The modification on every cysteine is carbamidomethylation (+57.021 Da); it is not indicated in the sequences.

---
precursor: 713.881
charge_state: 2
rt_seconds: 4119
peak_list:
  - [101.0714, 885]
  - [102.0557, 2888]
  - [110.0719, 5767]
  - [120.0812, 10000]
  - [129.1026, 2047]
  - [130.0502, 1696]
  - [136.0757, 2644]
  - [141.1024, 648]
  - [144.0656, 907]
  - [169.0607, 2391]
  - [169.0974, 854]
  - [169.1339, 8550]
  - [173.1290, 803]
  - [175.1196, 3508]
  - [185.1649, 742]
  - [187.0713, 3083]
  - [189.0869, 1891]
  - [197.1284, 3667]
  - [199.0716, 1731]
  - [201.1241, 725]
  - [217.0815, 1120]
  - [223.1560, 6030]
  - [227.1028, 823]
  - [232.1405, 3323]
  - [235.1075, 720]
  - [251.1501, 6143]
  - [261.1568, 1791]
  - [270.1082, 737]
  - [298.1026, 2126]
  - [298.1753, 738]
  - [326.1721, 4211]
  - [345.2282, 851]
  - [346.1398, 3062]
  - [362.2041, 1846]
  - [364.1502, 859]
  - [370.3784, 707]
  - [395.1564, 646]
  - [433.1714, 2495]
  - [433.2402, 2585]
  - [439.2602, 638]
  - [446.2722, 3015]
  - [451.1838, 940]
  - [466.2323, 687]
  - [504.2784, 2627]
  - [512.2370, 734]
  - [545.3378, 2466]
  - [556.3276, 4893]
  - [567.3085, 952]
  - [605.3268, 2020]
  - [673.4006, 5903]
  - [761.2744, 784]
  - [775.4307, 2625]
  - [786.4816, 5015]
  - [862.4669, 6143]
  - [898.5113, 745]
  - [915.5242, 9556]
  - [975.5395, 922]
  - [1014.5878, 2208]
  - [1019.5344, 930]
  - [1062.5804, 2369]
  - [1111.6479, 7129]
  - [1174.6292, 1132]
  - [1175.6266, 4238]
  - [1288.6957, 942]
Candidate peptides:
#1 EGEPVELQVTLGR	near certain
Source protein: Probable periplasmic serine endoprotease DegP-like (Pden_1382, A1B1T9)
Residues: 386-398
Taxon: Paracoccus denitrificans
Labelled peaks: [(101.0714, "imm. Q"), (102.0557, "a1"), (169.0607, "b2-H2O"), (175.1196, "y1"), (187.0713, "b2"), (232.1405, "y2"), (298.1026, "b3-H2O"), (326.1721, "internal-EPV"), (345.2282, "y3"), (395.1564, "b4-H2O"), (446.2722, "y4"), (512.2370, "b5"), (545.3378, "y5"), (556.3276, "y10++"), (673.4006, "y6"), (786.4816, "y7"), (898.5113, "y8-NH3"), (915.5242, "y8"), (1014.5878, "y9"), (1111.6479, "y10")]

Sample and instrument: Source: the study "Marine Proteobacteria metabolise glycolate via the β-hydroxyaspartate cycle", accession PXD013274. The specimen is from Paracoccus denitrificans PD1222. Recorded for this sample: strain: PD1222; material: cells; time: mid-exponential phase; extract: SDS lysate, tryptic peptides (SP3). Protease for the digest: trypsin. Spectra from Q Exactive.